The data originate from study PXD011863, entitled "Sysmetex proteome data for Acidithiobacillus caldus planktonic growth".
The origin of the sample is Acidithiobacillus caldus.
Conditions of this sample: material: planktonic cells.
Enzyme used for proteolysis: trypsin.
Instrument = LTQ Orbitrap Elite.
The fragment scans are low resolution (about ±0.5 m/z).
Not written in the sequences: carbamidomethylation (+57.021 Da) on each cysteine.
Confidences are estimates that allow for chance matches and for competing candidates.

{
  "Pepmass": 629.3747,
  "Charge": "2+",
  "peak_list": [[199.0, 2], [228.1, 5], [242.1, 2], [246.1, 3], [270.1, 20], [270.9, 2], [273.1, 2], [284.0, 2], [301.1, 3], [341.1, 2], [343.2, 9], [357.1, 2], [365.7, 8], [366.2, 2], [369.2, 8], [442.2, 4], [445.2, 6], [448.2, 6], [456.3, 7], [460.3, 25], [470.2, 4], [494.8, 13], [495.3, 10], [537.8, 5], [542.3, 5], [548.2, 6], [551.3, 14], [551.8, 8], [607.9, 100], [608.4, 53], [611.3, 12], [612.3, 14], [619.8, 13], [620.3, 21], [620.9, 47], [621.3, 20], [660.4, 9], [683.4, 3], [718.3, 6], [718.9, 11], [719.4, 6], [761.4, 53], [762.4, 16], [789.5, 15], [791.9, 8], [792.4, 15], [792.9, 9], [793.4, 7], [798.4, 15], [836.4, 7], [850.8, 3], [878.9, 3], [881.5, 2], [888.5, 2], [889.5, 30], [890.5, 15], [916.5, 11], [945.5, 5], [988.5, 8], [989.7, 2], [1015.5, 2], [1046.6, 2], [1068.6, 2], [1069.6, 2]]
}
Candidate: [Carbamyl]-LLVKGEDTLVK
Probability correct: 85%
Could also be: something else (15%)
Mods: carbamylation on the N-terminus; Explained intensity: 36%; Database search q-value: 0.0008; Precursor neutral mass: 1256.735 Da; Order not shown by the fragments: G5-E6, T8-L9, V10-K11
Ions assigned: 246.1 y2, 460.3 y4, 761.4 y7, 889.5 y8, 445.2 y8^2, 988.5 y9, 494.8 y9^2, 551.3 y10^2, 270.1 b2, 369.2 b3, 683.4 b6, 798.4 b7, 228.1 y2-H2O, 442.2 y4-H2O, 881.5 b8-H2O, 242.1 a2, 620.3 parent-H2O^2, 762.4 y7 13C, 890.5 y8 13C, 989.7 y9 13C